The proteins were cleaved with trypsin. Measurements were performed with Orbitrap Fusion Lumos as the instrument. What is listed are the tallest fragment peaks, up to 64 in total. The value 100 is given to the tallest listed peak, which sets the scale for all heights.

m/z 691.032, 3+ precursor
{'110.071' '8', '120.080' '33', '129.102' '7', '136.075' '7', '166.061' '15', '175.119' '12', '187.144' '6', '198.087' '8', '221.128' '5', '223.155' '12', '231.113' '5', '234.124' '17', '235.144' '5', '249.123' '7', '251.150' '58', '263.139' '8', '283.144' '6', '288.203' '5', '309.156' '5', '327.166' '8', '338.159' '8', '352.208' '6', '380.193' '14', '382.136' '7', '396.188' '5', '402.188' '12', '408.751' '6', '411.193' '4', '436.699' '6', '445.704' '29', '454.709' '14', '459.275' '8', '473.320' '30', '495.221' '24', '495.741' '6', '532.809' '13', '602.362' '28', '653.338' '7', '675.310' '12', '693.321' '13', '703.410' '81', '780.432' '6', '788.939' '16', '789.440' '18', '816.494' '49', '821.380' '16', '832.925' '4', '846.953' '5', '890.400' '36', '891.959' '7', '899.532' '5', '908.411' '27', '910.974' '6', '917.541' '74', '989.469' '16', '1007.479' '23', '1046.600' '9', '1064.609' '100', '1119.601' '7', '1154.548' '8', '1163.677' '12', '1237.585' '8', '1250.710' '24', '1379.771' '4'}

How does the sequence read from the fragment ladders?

The 3+ precursor at m/z 691.032 corresponds to a neutral mass of 2070.074 Da.

From the C-terminus, the y series, with water plus one proton (19.018) as its origin:
y1 175.119: +156.101 = R
y2 288.203: +113.084 = L/I
y4 473.320: +185.117 = maybe G + K; order not shown
y5 602.362: +129.042 = E
y6 703.410: +101.048 = T
y7 816.494: +113.084 = L/I
y8 917.541: +101.047 = T
y9 1064.609: +147.068 = F
y10 1163.677: +99.068 = V
y11 1250.710: +87.033 = S
Subtract the last y ion from the whole peptide (MH+): 820.37 = a stretch of undetermined residues

From the N-terminus, the b series, with one proton (1.007) as its origin:
b2 251.150: +250.143 = maybe H + L/I; order not shown
b3 380.193: +129.043 = E
b4 495.221: +115.028 = D
b6 693.321: +198.100 = maybe P + T; order not shown
b7 821.380: +128.059 = Q
b8 908.411: +87.031 = S
b9 1007.479: +99.068 = V
b10 1154.548: +147.069 = F

The steps fix [gap 250.143]ED[gap 198.100]QSVFTLTE[gap 185.117]LR, where a mass stands for residues that they leave open. Each L may be isoleucine.

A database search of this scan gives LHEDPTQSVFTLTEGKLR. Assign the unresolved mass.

250.143 = LH (calculated 250.143)
198.100 = PT (calculated 198.100)
185.117 = GK (calculated 185.116)
Peptide mass: 2070.075 Da (calculated).

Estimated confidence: secure, 99%
Explained peaks: {"110.071": "H immonium", "120.080": "F immonium", "175.119": "y1", "221.128": "int(FT-CO)", "223.155": "a2", "231.113": "int(FT-H2O)", "249.123": "int(FT)", "251.150": "b2", "288.203": "y2", "309.156": "int(PTQ-H2O)", "327.166": "int(PTQ)", "338.159": "b6-H2O 2+", "352.208": "y6 2+", "380.193": "b3", "382.136": "int(HED)", "402.188": "b7-H2O 2+", "408.751": "y7 2+", "411.193": "b7 2+", "445.704": "b8-H2O 2+", "454.709": "b8 2+", "459.275": "y8 2+", "473.320": "y4", "495.221": "b4", "532.809": "y9 2+", "602.362": "y5", "653.338": "y17 3+", "675.310": "b6-H2O", "693.321": "b6", "703.410": "y6", "780.432": "y14-NH3 2+", "788.939": "y14 2+", "789.440": "y14 2+ iso1", "816.494": "y7", "821.380": "b7", "890.400": "b8-H2O", "899.532": "y8-H2O", "908.411": "b8", "910.974": "y16 2+", "917.541": "y8", "989.469": "b9-H2O", "1007.479": "b9", "1046.600": "y9-H2O", "1064.609": "y9", "1154.548": "b10", "1163.677": "y10", "1237.585": "b11-H2O", "1250.710": "y11"}